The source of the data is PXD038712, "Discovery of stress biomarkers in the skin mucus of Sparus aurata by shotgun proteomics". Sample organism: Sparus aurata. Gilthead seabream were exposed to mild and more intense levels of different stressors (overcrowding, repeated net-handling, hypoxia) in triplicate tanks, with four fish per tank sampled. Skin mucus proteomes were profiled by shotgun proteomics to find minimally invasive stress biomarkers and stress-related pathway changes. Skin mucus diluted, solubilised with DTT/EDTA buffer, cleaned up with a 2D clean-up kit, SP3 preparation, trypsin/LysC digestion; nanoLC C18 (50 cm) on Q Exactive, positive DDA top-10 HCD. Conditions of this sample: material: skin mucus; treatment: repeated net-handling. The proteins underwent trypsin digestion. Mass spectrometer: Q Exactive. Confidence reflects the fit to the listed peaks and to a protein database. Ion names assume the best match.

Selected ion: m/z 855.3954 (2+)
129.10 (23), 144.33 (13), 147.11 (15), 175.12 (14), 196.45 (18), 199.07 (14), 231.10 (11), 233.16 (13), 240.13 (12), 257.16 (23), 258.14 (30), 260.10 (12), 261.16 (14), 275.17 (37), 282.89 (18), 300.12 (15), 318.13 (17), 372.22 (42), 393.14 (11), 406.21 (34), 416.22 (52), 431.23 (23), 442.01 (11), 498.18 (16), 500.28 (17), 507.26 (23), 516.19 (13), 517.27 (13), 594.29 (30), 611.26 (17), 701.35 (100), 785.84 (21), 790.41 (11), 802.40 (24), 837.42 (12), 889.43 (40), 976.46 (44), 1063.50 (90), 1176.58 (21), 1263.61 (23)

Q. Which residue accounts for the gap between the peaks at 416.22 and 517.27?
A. Here the gap is 101.05, a match for threonine (T) with its residue mass of 101.05.

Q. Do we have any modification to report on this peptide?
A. No.

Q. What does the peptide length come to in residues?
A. A total of 17 residues.

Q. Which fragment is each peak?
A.
y1 +R 175.12
y4 +PGS 416.22
y5 +T 517.27
y7 +PS 701.35
y8 +T 802.40
y9 +S 889.43
y10 +S 976.46
y11 +S 1063.50
y12 +L 1176.58
y13 +S 1263.61
b3 +EST 318.13
b2-H2O 199.07
b3-H2O 300.12
b5-H2O 516.19
internal-TE 231.10

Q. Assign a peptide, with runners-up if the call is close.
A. {"ESTESLSSSTPSTPGSR": "confident, 99%"}

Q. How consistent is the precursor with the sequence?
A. The error is +0.6 ppm, given a calculated m/z of 855.3949.

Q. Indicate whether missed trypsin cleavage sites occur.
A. Count: 0.